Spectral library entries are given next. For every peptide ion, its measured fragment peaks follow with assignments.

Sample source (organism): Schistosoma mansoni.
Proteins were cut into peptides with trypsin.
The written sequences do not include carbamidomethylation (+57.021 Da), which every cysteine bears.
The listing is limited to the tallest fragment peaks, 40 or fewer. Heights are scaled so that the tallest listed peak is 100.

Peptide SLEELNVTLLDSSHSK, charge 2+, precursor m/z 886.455
129.102  82.96 [y1-H2O]
136.076  95.56
147.113  35.28 [y1]
169.133  28.78
173.128  93.95 [a2]
175.119  90.38
181.097  29.64
183.113  33.52 [b2-H2O]
201.123  79.35 [b2]
215.138  27.54
228.134  65.14
241.081  29.54
243.109  32.13
243.134  28.10
259.091  41.14
292.129  46.48
330.166  29.86 [b3]
339.166  27.76
356.193  41.36
361.183  61.08
371.200  34.40 [y3]
459.206  28.15 [b4]
522.275  60.89
545.268  47.31 [y5]
605.250  27.32
660.296  30.57 [y6]
676.289  58.15
722.347  41.58
759.326  39.04
773.377  54.20 [y7]
888.451  36.45
982.457  44.24
987.510  100.00 [y9]
1086.567  34.18
1094.475  85.89
1158.473  33.76
1201.625  36.23
1223.515  56.35
1351.609  47.51
1480.754  59.28
Assignment confidence: 99%

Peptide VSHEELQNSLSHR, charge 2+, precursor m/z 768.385
110.071  76.86 [immonium H]
129.102  20.69
175.119  29.81 [y1]
225.098  16.78 [int SH]
235.081  7.31
262.166  8.60
267.109  15.33 [int HE]
288.386  7.10
294.355  7.07
303.503  12.65
306.155  31.03 [b3-H2O]
324.167  32.30 [b3]
367.801  8.96
394.093  13.38
394.121  30.54
394.170  12.24
399.210  13.49 [y3]
425.212  7.91 [a4]
453.210  16.14 [b4]
463.942  8.45
512.294  7.35 [y4]
565.111  7.68
582.253  26.37 [b5]
599.323  13.02 [y5]
603.364  18.81
614.180  9.67
624.838  10.78
640.397  10.41
656.943  8.48
662.969  8.34
671.308  9.59
677.325  10.15 [b6-H2O]
713.369  13.24 [y6]
841.427  31.59 [y7]
954.511  75.00 [y8]
1001.102  13.23
1083.554  100.00 [y9]
1212.587  63.67 [y10]
1576.265  24.80
1576.469  94.92
Assignment confidence: 99%

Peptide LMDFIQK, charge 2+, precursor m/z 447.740
84.045  2.99 [immonium Q-NH3]
84.081  6.07 [immonium K-NH3]
86.097  100.00 [immonium L/I]
91.058  2.87
102.055  5.69
104.053  3.19 [immonium M]
110.072  3.70
120.081  9.06 [immonium F]
129.102  10.64 [y1-H2O]
130.086  3.34 [y1-NH3]
136.076  2.39
139.124  7.79
143.155  7.76
147.113  8.75 [y1]
169.133  25.54
175.119  2.46
197.128  3.49
215.139  24.07
217.136  11.96 [a2]
235.107  3.07 [int DF-CO]
242.150  2.42 [int IQ]
243.134  14.22
257.161  4.41 [y2-H2O]
258.145  6.57 [y2-NH3]
263.103  6.36 [int DF]
275.171  5.89 [y2]
294.181  22.55
358.160  7.22
361.025  9.28
376.186  2.71 [int DFI]
394.143  5.14 [int MDF]
400.229  4.23
409.208  6.79
535.322  3.27 [y4]
538.249  3.58
650.349  7.18 [y5]
651.335  18.59
719.050  3.01
780.376  2.70
781.390  6.48 [y6]
Assignment confidence: 99%